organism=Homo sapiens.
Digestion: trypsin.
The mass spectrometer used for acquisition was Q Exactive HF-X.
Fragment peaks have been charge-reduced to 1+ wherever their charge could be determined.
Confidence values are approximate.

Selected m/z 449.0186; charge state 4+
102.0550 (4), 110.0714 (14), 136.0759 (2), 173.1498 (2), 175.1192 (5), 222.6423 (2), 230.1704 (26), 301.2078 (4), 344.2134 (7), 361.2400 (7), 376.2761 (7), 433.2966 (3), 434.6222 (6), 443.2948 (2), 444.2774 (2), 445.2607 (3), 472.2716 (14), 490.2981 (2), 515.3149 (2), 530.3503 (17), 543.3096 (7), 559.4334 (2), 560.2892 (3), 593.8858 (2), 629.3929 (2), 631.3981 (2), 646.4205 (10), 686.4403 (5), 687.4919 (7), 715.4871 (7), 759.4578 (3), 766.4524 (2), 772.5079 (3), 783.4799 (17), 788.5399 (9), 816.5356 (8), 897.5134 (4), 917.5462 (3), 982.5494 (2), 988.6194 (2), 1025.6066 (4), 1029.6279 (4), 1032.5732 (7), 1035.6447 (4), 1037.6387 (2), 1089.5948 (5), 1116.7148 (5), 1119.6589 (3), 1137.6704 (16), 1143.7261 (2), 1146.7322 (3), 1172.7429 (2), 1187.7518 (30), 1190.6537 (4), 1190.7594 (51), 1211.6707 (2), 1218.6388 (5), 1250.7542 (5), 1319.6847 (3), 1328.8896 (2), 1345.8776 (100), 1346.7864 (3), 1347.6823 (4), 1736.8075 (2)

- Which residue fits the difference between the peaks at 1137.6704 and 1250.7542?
  The distance between the peaks is 113.0838, which fits the residue mass of leucine or isoleucine (L/I), 113.0841.

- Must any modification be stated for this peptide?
  Yes, the peptide is modified: a TMT 6/10/11-plex tag on the N-terminus and a TMT 6/10/11-plex tag on K12.

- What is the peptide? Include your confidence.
  1) (tmt)-NQALGTHRPVNK(tmt) - 99%

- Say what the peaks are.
  230.1704 = tag ion, 1137.6704 = y8, 110.0714 = Imm-H, 472.2716 = b2, 344.2134 = b1, 543.3096 = b3, 376.2761 = y1, 686.4403 = y4, 1250.7542 = y9, 1119.6589 = y8-18, 515.3149 = a3, 444.2774 = a2